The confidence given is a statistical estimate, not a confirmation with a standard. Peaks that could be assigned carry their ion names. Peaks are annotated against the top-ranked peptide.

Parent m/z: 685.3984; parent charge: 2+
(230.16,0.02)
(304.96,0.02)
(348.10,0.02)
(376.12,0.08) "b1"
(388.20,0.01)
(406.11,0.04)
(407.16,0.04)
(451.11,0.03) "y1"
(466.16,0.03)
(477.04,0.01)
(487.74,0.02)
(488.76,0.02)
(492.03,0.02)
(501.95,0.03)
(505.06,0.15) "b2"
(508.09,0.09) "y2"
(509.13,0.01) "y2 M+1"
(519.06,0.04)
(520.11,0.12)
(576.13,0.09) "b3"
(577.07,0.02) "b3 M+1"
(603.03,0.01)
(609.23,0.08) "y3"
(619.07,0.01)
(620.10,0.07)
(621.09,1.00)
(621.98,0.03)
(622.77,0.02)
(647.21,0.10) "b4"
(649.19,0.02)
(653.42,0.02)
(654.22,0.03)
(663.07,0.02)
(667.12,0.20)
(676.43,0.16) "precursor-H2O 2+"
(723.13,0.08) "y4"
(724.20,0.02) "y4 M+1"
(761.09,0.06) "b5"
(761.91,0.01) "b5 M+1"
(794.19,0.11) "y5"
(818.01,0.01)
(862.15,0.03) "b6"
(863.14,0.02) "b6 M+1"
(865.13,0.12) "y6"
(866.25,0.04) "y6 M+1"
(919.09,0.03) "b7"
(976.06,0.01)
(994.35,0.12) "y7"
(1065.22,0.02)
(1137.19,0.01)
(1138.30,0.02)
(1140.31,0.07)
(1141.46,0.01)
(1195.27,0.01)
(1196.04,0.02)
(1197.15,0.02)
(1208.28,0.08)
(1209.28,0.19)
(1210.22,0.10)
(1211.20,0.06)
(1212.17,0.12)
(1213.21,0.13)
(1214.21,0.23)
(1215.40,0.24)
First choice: [TMTpro]-AEAANTGK[TMTpro]
Estimated probability: 99%
PTMs: a TMTpro tag on the N-terminus and a TMTpro tag on K8
Formula: C46[13C]14H102N12[15N]4O19
Matched intensity: 31%
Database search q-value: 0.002
Specificity: one end was not made by the enzyme

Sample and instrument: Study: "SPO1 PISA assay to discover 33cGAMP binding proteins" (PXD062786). Sample: Bacillus phage SPO1. Infected lysate plus ligand (200 µM) heated 48–58 °C; soluble fraction reduced, alkylated, precipitated, trypsin/LysC digested, TMTpro 16-plex labelled, pooled, high-pH fractionated (6); Orbitrap Eclipse with FAIMS, 180-min nanoLC, SPS-MS3 quantification. enzyme=trypsin. The spectra come from Orbitrap Eclipse, and fragmentation was by CID. Fragment tolerance: 0.5 m/z.